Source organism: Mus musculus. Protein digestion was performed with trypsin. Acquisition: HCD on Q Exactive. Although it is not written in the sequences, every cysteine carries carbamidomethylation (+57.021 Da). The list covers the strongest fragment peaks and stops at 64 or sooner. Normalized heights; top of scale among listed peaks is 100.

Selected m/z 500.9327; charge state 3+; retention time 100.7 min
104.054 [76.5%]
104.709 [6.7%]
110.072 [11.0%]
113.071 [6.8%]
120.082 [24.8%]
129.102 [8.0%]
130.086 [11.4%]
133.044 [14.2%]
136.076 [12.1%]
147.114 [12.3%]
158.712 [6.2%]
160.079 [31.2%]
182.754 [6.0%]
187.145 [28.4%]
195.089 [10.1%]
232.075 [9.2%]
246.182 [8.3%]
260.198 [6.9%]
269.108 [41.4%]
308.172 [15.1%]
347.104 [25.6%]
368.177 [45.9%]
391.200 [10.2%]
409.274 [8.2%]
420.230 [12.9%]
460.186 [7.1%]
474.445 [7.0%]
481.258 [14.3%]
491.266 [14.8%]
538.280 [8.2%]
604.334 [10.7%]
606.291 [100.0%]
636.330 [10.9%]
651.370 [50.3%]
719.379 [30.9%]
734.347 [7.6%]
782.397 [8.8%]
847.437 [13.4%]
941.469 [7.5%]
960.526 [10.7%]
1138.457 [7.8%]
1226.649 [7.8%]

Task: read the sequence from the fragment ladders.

The precursor is at m/z 500.9327, its charge is 3+, and its neutral mass is 1499.776 Da.

y ions, from the C-terminus, starting at water plus a proton (19.018):
y1 147.114: +128.096 = K
y2 260.198: +113.084 = L/I
y3 420.230: +160.032 = C(+57.02)
y4 491.266: +71.036 = A
y5 606.291: +115.025 = D
y6 719.379: +113.088 = L/I
MH+ - last y ion: 781.40 = a gap (residues unknown)

b-ion ladder, read starting at the N-terminus, from a single proton (1.007):
b2 269.108: +268.101 = maybe H + M; order not shown
b3 368.177: +99.069 = V
b4 481.258: +113.081 = L/I
b6 651.370: +170.112 = maybe A + V, or G + L/I; order not shown

Joining the ladders at b 651.370 and y 719.379: 131.04 = M

Reading, N- to C-terminus: [gap 268.101]VL[gap 170.112]MLDACLK (unresolved stretches are given as masses). Leu and Ile weigh the same, so both are written L.

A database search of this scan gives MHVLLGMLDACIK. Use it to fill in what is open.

MH weighs 268.099, for the gap of 268.101.
LG weighs 170.106, for the gap of 170.112.
Calculated mass 1499.766 Da; observed 1499.776 Da.

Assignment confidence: very high
Assigned peaks: 147.114: y1; 260.198: y2; 420.230: y3; 491.266: y4; 606.291: y5; 719.379: y6; 269.108: b2; 368.177: b3; 481.258: b4; 651.370: b6; 129.102: y1-H2O; 130.086: y1-NH3; 232.075: AC internal; 347.104: DAC internal; 460.186: LDAC internal; 104.054: immonium M; 110.072: immonium H; 133.044: immonium C(cam)